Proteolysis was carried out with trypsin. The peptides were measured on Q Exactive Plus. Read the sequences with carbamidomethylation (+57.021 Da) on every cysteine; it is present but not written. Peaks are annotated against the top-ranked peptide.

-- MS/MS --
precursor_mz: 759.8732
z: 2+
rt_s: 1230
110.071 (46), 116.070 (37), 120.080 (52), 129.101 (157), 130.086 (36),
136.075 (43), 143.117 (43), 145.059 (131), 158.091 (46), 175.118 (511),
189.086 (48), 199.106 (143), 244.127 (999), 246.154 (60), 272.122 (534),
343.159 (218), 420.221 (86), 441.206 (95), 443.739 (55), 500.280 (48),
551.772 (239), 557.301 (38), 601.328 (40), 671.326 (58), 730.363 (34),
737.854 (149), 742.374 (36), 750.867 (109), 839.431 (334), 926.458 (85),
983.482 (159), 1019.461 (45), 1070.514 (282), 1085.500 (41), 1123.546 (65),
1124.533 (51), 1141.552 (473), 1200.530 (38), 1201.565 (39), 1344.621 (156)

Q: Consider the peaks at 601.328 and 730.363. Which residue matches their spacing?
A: The spacing of 129.035 matches glutamate (E), whose residue mass is 129.043.

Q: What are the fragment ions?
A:
175.118 y(1) +R
500.280 y(4) +PID
601.328 y(5) +T
730.363 y(6) +E
443.739 y(7)(2+) +R
551.772 y(9)(2+) +SE
189.086 b(2) +TS
1019.461 b(9)
1344.621 b(12) +PID
158.091 y(1)-NH3
1200.530 y(10)-NH3
750.867 parent-H2O(2+)

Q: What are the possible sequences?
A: TSIDSERETPIDR (99%)